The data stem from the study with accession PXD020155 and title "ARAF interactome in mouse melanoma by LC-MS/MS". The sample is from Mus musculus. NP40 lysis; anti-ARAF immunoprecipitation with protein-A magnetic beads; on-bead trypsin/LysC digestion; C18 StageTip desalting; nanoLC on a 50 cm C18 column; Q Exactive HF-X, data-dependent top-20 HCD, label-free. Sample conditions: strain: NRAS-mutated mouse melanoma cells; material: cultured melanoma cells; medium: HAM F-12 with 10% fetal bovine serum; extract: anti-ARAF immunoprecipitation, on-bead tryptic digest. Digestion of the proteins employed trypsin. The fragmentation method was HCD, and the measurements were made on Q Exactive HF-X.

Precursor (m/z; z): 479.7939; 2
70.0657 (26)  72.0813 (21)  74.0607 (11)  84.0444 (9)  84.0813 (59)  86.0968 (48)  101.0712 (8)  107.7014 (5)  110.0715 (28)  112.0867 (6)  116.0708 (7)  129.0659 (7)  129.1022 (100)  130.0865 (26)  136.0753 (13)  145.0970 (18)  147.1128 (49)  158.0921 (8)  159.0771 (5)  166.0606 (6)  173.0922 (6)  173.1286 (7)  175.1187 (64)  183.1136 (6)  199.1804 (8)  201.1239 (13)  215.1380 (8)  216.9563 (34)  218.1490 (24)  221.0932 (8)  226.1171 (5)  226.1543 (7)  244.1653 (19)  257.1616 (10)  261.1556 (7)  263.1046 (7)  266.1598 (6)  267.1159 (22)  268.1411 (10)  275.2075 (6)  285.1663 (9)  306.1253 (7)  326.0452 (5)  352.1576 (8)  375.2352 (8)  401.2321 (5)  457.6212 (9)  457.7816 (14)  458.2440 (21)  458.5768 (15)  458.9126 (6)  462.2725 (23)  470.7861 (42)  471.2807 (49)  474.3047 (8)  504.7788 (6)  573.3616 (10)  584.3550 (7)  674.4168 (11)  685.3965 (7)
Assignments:
175.1187,y1 +R
375.2352,y3 +TV
474.3047,y4 +V
674.4168,y6 +TV
285.1663,b2 +QR
584.3550,b5 +TVV
685.3965,b6 +T
158.0921,y1-NH3
257.1616,y2-NH3
268.1411,b2-NH3
101.0712,a1
470.7861,precursor-H2O²⁺
471.2807,precursor-NH3²⁺
72.0813,V immonium
74.0607,T immonium
84.0444,Q-NH3 immonium
112.0867,R-NH3 immonium
Candidate: QRTVVTVR
Match confidence: 0.99
Modifications: none | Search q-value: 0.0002 | Protein: Serine/threonine-protein kinase A-Raf (Araf, P04627) | Location: 29-36 | Precursor neutral mass: 957.573 Da | Order not shown by the fragments: Q1-R2, T3-V4